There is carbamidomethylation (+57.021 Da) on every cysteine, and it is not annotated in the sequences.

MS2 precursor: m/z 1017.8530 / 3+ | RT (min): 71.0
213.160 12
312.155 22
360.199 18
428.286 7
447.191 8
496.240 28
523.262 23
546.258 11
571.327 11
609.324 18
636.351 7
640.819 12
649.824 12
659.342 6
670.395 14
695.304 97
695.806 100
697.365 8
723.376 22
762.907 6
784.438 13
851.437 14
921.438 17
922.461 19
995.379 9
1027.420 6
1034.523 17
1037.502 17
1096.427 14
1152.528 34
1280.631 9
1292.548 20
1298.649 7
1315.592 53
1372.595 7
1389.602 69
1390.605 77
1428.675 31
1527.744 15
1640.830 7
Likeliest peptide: LVVQMVNPESNSLLVLYDDAQSIYGGAR (almost certain)
Modifications: none; Molecular formula: C134H215N35O44S; Calculated mass: 3050.5383 Da; Share of listed intensity explained: 34%; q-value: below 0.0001; Source protein: DNA helicase II (H16_A3391, Q0K6B1); Residues: 372-399; Species: Cupriavidus necator; Observed mass: 3050.537 Da
Identified fragments:
213.160 12 b2
312.155 22 unknown
360.199 18 y4
428.286 7 unknown
447.191 8 unknown
496.240 28 unknown
523.262 23 y5
546.258 11 unknown
571.327 11 b5
609.324 18 unknown
636.351 7 y6
640.819 12 unknown
649.824 12 unknown
659.342 6 unknown
670.395 14 b6
695.304 97 unknown
695.806 100 unknown
697.365 8 unknown
723.376 22 y7
762.907 6 unknown
784.438 13 b7
851.437 14 y8
921.438 17 unknown
922.461 19 unknown
995.379 9 unknown
1027.420 6 unknown
1034.523 17 unknown
1037.502 17 y10
1096.427 14 unknown
1152.528 34 y11
1280.631 9 b12-18
1292.548 20 unknown
1298.649 7 b12
1315.592 53 y12
1372.595 7 unknown
1389.602 69 unknown
1390.605 77 unknown
1428.675 31 y13
1527.744 15 y14
1640.830 7 y15

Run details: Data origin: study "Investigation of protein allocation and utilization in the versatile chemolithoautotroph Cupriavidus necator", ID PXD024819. Species: Cupriavidus necator H16. The study asks how the chemolithoautotroph Cupriavidus necator H16 allocates its proteome across growth conditions. Cells were grown in chemostats limited by fructose, formate, succinate or ammonium, with the dilution (growth) rate raised stepwise from 0.05 to 0.25 per hour. Steady-state proteomes were quantified label-free and used to constrain a resource balance analysis model. Digest: trypsin. Fragmentation: HCD; instrument: Q Exactive HF.